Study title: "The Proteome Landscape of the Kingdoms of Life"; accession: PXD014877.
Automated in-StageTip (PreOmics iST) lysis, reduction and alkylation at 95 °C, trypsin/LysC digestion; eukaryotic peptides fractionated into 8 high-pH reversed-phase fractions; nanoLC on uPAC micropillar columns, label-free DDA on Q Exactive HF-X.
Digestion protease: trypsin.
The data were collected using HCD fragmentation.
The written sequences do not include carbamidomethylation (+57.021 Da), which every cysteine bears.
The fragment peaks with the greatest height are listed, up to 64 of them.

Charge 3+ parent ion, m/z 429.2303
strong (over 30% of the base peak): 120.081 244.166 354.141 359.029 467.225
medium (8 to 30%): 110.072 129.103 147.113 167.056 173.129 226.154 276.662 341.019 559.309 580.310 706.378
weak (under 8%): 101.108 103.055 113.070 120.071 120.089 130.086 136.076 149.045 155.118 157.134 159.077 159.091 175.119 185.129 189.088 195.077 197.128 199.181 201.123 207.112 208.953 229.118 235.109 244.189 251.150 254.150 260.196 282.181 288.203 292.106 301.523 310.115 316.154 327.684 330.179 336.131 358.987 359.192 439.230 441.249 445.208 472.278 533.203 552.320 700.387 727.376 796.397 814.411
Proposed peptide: DTHLIFSIDPK
Reliability: firm, 99%
Not ruled out: nothing close
Mods: none
Calculated monoisotopic mass: 1284.6714 Da
Mass error: -1.8 ppm
Source protein: DIS3-like exonuclease 1 (DIS3L, A0A8V0Z3V0)
Position in protein: 467-477
Residues the ladder does not order: D1-H3
Ions assigned: 147.113 [y1]; 244.166 [y2]; 359.192 [y3]; 472.278 [y4]; 559.309 [y5]; 706.378 [y6]; 354.141 [b3]; 467.225 [b4]; 580.310 [b5]; 727.376 [b6]; 814.411 [b7]; 129.103 [y1-H2O]; 130.086 [y1-NH3]; 226.154 [y2-H2O]; 336.131 [b3-H2O]; 796.397 [b7-H2O]; 189.088 [a2]; 439.230 [a4]; 173.129 [int SI-CO]; 201.123 [int SI]; 207.112 [int FS-CO]; 229.118 [int ID]; 235.109 [int FS]; 251.150 [int HL]; 101.108 [imm(K)]; 110.072 [imm(H)]; 120.081 [imm(F)]